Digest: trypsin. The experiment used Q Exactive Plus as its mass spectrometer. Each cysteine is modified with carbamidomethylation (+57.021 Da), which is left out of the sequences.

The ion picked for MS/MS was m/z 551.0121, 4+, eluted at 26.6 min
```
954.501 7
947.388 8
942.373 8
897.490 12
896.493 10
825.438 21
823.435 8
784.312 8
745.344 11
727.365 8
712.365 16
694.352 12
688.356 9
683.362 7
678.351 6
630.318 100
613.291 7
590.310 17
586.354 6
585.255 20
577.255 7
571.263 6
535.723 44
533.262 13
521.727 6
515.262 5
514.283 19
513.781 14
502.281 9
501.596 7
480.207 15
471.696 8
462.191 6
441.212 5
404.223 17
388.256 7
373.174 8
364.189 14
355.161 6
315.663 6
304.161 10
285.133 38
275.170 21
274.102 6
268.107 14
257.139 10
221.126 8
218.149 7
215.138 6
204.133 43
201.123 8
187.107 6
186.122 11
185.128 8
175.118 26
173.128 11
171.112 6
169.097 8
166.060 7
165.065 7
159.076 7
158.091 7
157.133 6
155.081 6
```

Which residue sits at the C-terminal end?
Arginine [R].

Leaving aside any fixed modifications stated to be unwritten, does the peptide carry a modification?
None to report.

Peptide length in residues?
18 residues long.

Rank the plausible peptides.
FHDQYNHQVFTGPPEQTR (99%)

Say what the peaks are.
- y5, 630.318
- b8++, 535.723
- b2, 285.133
- y1, 175.118
- b9++, 585.255
- y3, 404.223
- y6++, 364.189
- y4, 533.262
- a2, 257.139
- b7, 942.373
- y6, 727.365
- b7++, 471.696
- internal-TG, 159.076
- y1-NH3, 158.091
- y5-NH3, 613.291
- internal-GP, 155.081
- y5++, 315.663
- internal-PEQ, 355.161
- y4-H2O, 515.262

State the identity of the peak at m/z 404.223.
That peak, m/z 404.223, is y3: the last 3 residues (QTR), charge 1+.

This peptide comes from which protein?
PCI domain-containing protein (PHATRDRAFT_522, B7G7V4), residues 579 to 596.